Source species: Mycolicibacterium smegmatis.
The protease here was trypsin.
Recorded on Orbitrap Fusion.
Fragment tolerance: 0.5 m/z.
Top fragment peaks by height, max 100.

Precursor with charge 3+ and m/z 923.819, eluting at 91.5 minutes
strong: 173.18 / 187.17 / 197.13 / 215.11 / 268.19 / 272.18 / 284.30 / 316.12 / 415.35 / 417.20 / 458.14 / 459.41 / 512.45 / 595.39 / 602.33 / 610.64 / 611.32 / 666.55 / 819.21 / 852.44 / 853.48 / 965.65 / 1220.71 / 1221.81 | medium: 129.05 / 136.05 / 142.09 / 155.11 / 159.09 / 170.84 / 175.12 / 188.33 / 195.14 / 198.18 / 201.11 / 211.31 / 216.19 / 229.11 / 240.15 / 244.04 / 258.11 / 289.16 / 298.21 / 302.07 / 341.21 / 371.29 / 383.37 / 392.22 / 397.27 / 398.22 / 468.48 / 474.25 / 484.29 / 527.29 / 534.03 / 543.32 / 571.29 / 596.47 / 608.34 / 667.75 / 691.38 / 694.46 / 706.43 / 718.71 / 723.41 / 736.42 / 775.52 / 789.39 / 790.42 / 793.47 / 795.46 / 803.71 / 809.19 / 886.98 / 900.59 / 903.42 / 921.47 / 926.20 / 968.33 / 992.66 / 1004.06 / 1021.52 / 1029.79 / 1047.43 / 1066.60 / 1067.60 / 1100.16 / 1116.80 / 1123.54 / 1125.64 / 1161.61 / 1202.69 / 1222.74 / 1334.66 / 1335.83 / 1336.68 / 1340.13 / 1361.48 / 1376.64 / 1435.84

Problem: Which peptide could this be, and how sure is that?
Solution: LTAEDFSGVTISLTNPGTLGTVHSVPR
Posterior probability: 99%
Other possibilities: nothing close

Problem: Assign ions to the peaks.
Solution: y1 (175.12), a2 (187.17), b2-H2O (197.13), b2 (215.11), b3-H2O (268.19), y2 (272.18), y5^2 (298.21), y3 (371.29), b4-H2O (397.27), b4 (415.35), y4 (458.14), y10^2 (534.03), y5 (595.39), y6 (694.46), y14^2 or b14^2 (718.71), y7 (795.46), y8 or b17^2 (852.44), y9 (965.65), b10 (1021.52), b21-H2O^2 (1029.79), y21^2 (1047.43), y10 (1066.60), b11-H2O (1116.80), y11 (1123.54), y12-H2O (1202.69), y12 (1220.71), y12 M+1 (1221.81), y13 or b13 (1334.66), y14 or b14 (1435.84)

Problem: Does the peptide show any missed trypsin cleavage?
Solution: No site was missed.

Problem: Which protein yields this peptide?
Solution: Multifunctional 2-oxoglutarate metabolism enzyme (kgd, A0R2B1), residues 243 to 269.

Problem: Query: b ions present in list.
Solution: b2, b4 and b10.